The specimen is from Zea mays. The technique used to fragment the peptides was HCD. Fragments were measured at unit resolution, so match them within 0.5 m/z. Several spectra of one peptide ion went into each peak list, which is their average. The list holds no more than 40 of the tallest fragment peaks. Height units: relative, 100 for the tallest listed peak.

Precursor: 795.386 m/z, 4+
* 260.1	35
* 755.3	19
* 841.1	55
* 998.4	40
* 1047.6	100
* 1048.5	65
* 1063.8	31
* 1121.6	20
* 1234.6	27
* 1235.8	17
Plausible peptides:
1) WNVC[Carbamidomethyl]VIGSHDLYEHPHINDLAYMPAVK (90%)
Mods: carbamidomethylation on C4 | Chemical formula: C144H212N38O40S2 | Monoisotopic mass: 3177.5164 Da | Protein match: Ferredoxin--nitrite reductase, chloroplastic (NIR, P17847) | Taxon: Zea mays | Order not fixed by the main ion series: N2-V5, I6-H9, D10-H16, N18-K27
Interpreted peaks:
* 260.1	35 n/a
* 755.3	19 y19^3+ or b6-NH3
* 841.1	55 y22^3+
* 998.4	40 y26^3+
* 1047.6	100 n/a
* 1048.5	65 n/a
* 1063.8	31 y18^2+
* 1121.6	20 y10
* 1234.6	27 y11
* 1235.8	17 y11 iso1